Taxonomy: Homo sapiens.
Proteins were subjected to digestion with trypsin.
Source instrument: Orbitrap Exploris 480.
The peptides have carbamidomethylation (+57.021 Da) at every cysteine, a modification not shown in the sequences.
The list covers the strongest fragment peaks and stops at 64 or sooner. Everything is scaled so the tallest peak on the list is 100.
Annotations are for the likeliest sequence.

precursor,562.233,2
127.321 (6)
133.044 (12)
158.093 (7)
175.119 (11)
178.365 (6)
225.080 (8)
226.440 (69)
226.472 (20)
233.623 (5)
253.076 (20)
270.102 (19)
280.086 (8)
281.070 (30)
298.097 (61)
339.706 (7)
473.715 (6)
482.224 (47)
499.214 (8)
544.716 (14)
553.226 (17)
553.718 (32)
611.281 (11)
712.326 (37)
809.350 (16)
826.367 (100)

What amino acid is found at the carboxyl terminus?
Arginine, written R.

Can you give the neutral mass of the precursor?
Neutral mass: 1122.451 Da; formula: (m/z − 1.00728) × 2.

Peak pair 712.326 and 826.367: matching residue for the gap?
The gap comes to 114.041. The residue that fits is asparagine (N), residue mass 114.043.

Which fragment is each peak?
175.119 is y1, 611.281 is y5, 712.326 is y6, 826.367 is y7, 482.224 is y8++, 298.097 is b2, 158.093 is y1-NH3, 809.350 is y7-NH3, 280.086 is b2-H2O, 133.044 is a1, 270.102 is a2, 553.226 is prec-H2O++, 553.718 is prec-NH3++

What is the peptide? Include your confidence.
{"CHNTEGSYR": "99%"}

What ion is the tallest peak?
The annotation at m/z 826.367 is y7, which stands for the last 7 residues (NTEGSYR), charge 1+.

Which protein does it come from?
Fibrillin-1 (FBN1, P35555), residues 1129 to 1137.

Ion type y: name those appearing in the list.
y1, y5, y6, y7 and y8.

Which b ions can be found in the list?
b2.